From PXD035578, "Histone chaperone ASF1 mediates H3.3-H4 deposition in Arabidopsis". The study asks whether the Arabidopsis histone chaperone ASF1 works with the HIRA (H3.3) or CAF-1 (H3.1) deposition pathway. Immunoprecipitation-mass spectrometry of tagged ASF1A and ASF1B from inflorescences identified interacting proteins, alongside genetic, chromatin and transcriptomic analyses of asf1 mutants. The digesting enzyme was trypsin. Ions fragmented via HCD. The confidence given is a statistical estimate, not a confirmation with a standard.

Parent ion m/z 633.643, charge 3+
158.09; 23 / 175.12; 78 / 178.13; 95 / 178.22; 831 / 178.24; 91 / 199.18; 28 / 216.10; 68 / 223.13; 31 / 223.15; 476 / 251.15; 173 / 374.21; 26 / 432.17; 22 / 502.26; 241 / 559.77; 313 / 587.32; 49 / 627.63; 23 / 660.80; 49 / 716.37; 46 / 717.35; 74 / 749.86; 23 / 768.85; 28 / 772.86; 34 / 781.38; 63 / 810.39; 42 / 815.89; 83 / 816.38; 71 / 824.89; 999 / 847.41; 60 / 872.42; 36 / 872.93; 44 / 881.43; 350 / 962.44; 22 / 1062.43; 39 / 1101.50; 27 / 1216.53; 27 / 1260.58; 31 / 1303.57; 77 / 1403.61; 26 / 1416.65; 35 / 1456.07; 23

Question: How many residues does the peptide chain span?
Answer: 16 residues in total.

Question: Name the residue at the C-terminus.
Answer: R, that is, arginine.

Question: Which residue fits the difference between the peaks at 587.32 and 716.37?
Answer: Subtraction gives 129.05, which matches the residue mass of glutamate (E) (129.04).

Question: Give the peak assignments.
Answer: {"824.89": "y14^2", "223.15": "a2", "881.43": "y15^2", "559.77": "y9^2", "502.26": "y8^2", "251.15": "b2", "815.89": "y14-H2O^2", "175.12": "y1", "1303.57": "y11-NH3", "717.35": "y12^2", "816.38": "y14-NH3^2", "216.10": "int(SQ)", "781.38": "b7", "847.41": "y7", "587.32": "y5", "660.80": "y11^2", "716.37": "y6", "872.93": "y15-NH3^2", "872.42": "y15-H2O^2", "1416.65": "y12-NH3", "772.86": "y13-NH3^2", "1216.53": "y10-NH3", "1101.50": "y9-NH3", "374.21": "y3", "627.63": "precursor-H2O^3", "158.09": "y1-NH3"}

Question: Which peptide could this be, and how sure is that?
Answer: HISQLSDDRMENVQAR
How sure: confident

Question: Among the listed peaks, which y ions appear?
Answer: y1, y3, y5, y6, y7, y8, y9, y11, y12, y14 and y15.